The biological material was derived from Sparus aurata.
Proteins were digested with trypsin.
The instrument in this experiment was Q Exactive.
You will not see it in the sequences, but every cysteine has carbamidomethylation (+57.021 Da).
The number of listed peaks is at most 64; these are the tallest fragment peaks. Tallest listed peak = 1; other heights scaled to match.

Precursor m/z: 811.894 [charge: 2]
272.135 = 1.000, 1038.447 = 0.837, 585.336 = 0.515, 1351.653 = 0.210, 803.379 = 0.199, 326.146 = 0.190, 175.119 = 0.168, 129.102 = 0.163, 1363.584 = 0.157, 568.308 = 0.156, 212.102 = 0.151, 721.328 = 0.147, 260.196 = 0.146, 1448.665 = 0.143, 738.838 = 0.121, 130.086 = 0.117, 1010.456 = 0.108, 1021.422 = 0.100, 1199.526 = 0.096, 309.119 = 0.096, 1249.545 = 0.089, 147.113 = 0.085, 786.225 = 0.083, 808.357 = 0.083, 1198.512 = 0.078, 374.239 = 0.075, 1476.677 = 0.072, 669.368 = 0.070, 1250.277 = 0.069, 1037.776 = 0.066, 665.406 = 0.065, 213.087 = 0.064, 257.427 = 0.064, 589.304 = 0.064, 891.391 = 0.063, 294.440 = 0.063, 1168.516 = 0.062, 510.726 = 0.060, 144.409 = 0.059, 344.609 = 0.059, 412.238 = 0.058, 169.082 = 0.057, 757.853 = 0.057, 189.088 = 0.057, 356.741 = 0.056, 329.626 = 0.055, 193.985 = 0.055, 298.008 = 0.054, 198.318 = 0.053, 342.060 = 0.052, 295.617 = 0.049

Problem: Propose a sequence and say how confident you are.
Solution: {"RN[Deamidated]GQTYSTEPNNLK": "99%"}

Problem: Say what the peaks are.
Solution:
mz,ion
147.11,y1
260.20,y2
374.24,y3
585.34,y5
1351.65,y12
272.14,b2
721.33,b6
808.36,b7
1038.45,b9
1249.55,b11
1363.58,b12
1476.68,b13
738.84,b13²⁺
129.10,y1-H2O
130.09,y1-NH3
568.31,y5-NH3
1448.67,y13-H2O
891.39,b8-H2O
1021.42,b9-NH3
510.73,b9-H2O²⁺
1010.46,a9
803.38,prec-NH3²⁺
189.09,internal-ST
212.10,internal-PN
326.15,internal-PNN

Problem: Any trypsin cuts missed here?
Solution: Yes: after R1 (1 in all).

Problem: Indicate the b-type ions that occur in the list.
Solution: b2, b6, b7, b9, b11, b12 and b13.

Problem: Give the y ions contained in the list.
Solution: y1, y2, y3, y5 and y12.

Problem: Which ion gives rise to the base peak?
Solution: The identity of the m/z 272.135 peak is b2: the first 2 residues (RN), charge 1+.